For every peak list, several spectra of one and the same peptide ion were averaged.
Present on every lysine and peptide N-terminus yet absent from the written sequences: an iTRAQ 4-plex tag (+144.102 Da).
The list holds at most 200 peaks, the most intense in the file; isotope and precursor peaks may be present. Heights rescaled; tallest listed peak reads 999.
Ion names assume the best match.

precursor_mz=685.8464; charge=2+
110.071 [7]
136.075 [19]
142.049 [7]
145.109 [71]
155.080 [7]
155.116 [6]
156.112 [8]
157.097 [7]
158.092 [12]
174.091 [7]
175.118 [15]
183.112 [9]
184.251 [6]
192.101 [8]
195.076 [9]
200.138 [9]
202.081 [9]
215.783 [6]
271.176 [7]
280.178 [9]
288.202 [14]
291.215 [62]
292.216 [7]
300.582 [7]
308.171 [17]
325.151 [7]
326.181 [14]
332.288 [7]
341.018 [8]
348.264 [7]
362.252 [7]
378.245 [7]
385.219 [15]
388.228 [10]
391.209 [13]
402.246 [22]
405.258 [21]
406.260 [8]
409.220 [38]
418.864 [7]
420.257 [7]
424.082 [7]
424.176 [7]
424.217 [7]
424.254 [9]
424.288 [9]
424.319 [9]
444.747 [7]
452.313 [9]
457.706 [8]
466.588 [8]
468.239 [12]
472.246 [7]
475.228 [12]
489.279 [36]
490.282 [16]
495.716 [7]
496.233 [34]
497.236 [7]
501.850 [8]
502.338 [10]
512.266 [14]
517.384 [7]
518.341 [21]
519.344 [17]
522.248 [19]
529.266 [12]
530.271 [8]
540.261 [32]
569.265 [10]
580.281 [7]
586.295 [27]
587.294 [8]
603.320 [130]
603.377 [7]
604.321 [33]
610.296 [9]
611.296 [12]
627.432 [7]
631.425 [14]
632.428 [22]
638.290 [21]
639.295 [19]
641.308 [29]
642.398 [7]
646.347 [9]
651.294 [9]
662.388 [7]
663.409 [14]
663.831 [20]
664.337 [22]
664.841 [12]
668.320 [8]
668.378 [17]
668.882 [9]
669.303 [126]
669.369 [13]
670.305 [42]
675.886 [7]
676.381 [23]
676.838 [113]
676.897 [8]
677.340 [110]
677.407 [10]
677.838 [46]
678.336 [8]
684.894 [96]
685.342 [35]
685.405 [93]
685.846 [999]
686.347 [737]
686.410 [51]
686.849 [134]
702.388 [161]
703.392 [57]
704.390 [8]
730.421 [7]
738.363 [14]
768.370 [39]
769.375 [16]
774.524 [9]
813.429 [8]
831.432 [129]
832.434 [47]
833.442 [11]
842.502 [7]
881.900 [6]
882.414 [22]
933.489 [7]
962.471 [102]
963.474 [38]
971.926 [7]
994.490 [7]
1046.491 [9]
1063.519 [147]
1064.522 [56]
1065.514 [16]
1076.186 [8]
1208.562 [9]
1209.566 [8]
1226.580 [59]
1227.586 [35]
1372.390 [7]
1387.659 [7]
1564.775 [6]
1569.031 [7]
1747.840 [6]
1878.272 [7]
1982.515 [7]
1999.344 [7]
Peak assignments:
175.118 y1 +R
288.202 y2 +I
402.246 y3 +N
489.279 y4 +S
603.320 y5 +N
702.388 y6 +V
831.432 y7 +E
962.471 y8 +M
1063.519 y9 +T
308.171 b1 +Y
409.220 b2 +T
540.261 b3 +M
669.303 b4 +E
768.370 b5 +V
882.414 b6 +N
158.092 y1-NH3
271.176 y2-NH3
385.219 y3-NH3
472.246 y4-NH3
586.295 y5-NH3
1046.491 y9-NH3
391.209 b2-H2O
522.248 b3-H2O
651.294 b4-H2O
280.178 a1
512.266 a3
641.308 a4
676.838 precursor-H2O^2
685.846 precursor^2
174.091 NS-CO internal
202.081 NS internal
136.075 imm. Y
145.109 tag ion
490.282 y4 M+1
587.294 y5-NH3 M+1
604.321 y5 M+1
670.305 b4 M+1
677.340 precursor-H2O^2 M+1
677.838 precursor-H2O^2 M+2
678.336 precursor-H2O^2 M+3
686.347 precursor^2 M+1
686.849 precursor^2 M+2
703.392 y6 M+1
704.390 y6 M+2
769.375 b5 M+1
832.434 y7 M+1
833.442 y7 M+2
963.474 y8 M+1
1064.522 y9 M+1
1065.514 y9 M+2
Peptide: YTMEVNSNIR [99%]
Modified residues: only the fixed ones | Molecular formula: C55[13C]3H95N16[15N]O19S | Intensity explained: 74% | Bond coverage: 9 of 9

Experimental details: Organism of origin: Plasmodium falciparum. Method used for fragmentation: HCD.